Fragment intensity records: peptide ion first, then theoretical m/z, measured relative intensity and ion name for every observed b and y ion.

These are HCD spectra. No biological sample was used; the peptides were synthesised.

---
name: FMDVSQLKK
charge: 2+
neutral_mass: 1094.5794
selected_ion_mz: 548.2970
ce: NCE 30
data:
  147.113: 71  # y1
  275.208: 79  # y2
  279.116: 148  # b2
  351.729: 7  # y6 2+
  388.292: 50  # y3
  394.143: 209  # b3
  409.243: 62  # y7 2+
  474.763: 151  # y8 2+
  493.212: 13  # b4
  516.350: 30  # y4
  603.382: 249  # y5
  702.451: 204  # y6
  708.302: 6  # b6
  817.478: 1000  # y7
  821.386: 20  # b7
  948.518: 248  # y8

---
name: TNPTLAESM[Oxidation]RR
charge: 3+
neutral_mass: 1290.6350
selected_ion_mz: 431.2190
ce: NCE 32
data:
  175.119: 128  # y1
  216.098: 279  # b2
  283.147: 47  # y4 2+
  313.151: 4  # b3
  331.220: 11  # y2
  347.669: 21  # y5 2+
  383.187: 116  # y6 2+
  439.729: 180  # y7 2+
  478.255: 4  # y3
  490.253: 319  # y8 2+
  538.779: 1000  # y9 2+
  565.287: 21  # y4
  595.801: 27  # y10 2+
  694.330: 6  # y5
  765.367: 10  # y6

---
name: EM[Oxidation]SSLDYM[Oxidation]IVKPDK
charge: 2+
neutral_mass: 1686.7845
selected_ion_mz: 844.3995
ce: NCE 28
data:
  147.113: 104  # y1
  262.140: 51  # y2
  277.085: 210  # b2
  359.193: 1000  # y3
  451.149: 46  # b4
  487.287: 534  # y4
  586.356: 205  # y5
  679.260: 111  # b6
  699.440: 108  # y6
  706.361: 138  # y12 2+
  779.878: 106  # y13 2+
  846.475: 101  # y7
  1009.539: 208  # y8
  1102.443: 50  # b9
  1124.566: 296  # y9
  1201.512: 90  # b10
  1237.650: 129  # y10
  1324.682: 160  # y11
  1329.606: 40  # b11
  1411.714: 254  # y12

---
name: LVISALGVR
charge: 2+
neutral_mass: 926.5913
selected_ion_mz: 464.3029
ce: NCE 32
data:
  175.119: 49  # y1
  213.160: 348  # b2
  274.187: 7  # y2
  326.244: 14  # b3
  331.209: 72  # y3
  358.227: 12  # y7 2+
  413.276: 4  # b4
  444.293: 85  # y4
  484.313: 5  # b5
  515.330: 157  # y5
  602.362: 583  # y6
  715.446: 1000  # y7
  814.515: 84  # y8

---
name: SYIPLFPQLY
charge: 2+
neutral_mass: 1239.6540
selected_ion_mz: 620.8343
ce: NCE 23
data:
  182.081: 746  # y1
  251.103: 771  # b2
  295.165: 825  # y2
  364.187: 331  # b3
  520.277: 620  # y4
  667.345: 166  # y5
  721.392: 367  # b6
  877.482: 1000  # y7
  946.503: 571  # b8